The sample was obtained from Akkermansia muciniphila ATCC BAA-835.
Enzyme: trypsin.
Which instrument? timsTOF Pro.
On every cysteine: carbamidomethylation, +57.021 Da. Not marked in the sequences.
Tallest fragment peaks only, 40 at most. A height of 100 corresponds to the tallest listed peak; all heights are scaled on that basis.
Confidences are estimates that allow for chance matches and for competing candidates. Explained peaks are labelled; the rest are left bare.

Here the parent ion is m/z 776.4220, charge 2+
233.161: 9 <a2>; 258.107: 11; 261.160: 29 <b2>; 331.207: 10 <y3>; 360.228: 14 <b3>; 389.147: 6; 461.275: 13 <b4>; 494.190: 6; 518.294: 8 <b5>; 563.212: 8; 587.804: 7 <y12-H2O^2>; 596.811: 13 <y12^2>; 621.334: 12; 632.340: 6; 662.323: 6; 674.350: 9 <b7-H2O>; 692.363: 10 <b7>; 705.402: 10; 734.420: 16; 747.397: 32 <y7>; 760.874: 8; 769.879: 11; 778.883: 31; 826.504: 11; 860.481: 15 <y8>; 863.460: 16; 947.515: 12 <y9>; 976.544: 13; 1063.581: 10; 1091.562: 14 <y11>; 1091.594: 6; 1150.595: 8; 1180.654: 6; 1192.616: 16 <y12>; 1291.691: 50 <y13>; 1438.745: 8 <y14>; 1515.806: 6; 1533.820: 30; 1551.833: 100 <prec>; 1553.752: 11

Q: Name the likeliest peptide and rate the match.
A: LFVTGSSLTESVVGR
Confidence: confident, 99%
Runners-up: n/a

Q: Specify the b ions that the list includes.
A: b2, b3, b4, b5 and b7.

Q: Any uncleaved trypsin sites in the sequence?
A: Missed sites: 0.